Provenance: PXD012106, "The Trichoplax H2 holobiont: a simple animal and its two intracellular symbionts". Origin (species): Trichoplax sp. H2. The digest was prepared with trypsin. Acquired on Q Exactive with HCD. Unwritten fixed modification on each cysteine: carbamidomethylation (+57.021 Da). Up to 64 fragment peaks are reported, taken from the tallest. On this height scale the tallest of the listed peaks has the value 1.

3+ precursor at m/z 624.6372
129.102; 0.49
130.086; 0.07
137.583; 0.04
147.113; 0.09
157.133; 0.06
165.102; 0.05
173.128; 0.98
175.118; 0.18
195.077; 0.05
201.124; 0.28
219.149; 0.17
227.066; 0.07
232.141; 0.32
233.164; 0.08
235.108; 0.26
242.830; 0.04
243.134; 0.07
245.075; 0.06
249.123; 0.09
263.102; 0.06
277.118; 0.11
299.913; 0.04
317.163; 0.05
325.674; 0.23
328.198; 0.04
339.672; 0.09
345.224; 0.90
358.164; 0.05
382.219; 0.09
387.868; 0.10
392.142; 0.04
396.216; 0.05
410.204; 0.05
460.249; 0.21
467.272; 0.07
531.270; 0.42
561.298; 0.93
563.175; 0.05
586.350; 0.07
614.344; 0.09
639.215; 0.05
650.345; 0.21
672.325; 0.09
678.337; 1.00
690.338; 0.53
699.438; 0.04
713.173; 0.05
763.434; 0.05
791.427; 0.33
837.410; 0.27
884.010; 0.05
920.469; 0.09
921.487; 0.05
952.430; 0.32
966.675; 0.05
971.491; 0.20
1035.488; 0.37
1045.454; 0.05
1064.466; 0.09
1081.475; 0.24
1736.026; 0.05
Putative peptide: M[Oxidation]RLNFLEDFETDIGR
How sure: 0.99
Other possibilities: none close
Formula: C81H126N22O27S
Mass error: +0.8 ppm
Explained intensity: 68%
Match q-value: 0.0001
Measured neutral mass: 1870.890 Da
Order not shown by the fragments: M1-N4
Assignments: 175.118: y1 | 227.066: ED-H2O internal | 232.141: y2 | 235.108: DF-CO internal | 243.134: LE internal | 245.075: ED internal | 249.123: FE-CO internal | 263.102: DF internal | 277.118: FE internal | 328.198: y3-NH3 | 339.672: b5^2 | 345.224: y3 | 392.142: EDF internal | 396.216: b6^2 | 410.204: y7-H2O^2 | 460.249: y4 | 467.272: b4-CH4SO | 531.270: b4 | 561.298: y5 | 614.344: b5-CH4SO | 650.345: a5 | 672.325: y6-H2O | 678.337: b5 | 690.338: y6 | 791.427: b6 | 837.410: y7 | 920.469: b7 | 952.430: y8 | 971.491: b8-CH4SO | 1035.488: b8 | 1081.475: y9